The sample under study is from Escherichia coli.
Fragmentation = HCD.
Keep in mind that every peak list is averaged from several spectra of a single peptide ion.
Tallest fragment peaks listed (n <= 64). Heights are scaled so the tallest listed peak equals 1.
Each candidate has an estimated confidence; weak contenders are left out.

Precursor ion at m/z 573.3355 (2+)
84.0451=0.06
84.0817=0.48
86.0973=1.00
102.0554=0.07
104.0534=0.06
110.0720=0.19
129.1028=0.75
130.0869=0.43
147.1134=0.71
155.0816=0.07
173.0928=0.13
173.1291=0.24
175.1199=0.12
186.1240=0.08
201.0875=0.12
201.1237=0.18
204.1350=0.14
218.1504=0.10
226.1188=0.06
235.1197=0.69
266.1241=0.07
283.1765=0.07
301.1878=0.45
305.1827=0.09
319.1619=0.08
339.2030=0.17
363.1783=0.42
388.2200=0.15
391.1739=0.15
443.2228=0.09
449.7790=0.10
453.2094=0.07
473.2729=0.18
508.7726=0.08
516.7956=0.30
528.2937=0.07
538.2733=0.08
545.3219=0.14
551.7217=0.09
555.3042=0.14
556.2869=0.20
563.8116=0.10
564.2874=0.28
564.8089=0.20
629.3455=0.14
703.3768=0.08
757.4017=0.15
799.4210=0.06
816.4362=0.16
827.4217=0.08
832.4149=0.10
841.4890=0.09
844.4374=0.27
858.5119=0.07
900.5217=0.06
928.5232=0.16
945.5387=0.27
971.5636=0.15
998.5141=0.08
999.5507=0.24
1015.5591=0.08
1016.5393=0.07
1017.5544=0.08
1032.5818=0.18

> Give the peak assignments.
86.0973 imm(L/I) | 129.1028 y1-18 | 147.1134 y1 | 84.0817 imm(K-17) | 130.0869 y1-17 | 516.7956 y10^2+ | 945.5387 y9 | 173.1291 a2 | 999.5507 b10 | 201.1237 b2 | 473.2729 y9^2+ | 1032.5818 y10 | 928.5232 b9 | 971.5636 a10 | 218.1504 y2 | 305.1827 y3 | 841.4890 b8 | 1015.5591 y10-17 | 858.5119 y8 | 900.5217 a9

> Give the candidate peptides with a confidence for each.
LSSGLRINSAK [99%]

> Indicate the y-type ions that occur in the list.
y1, y2, y3, y8, y9 and y10.

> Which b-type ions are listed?
b2, b8, b9 and b10.

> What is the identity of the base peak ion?
The ion imm(L/I) accounts for m/z 86.0973: the immonium ion of leucine or isoleucine.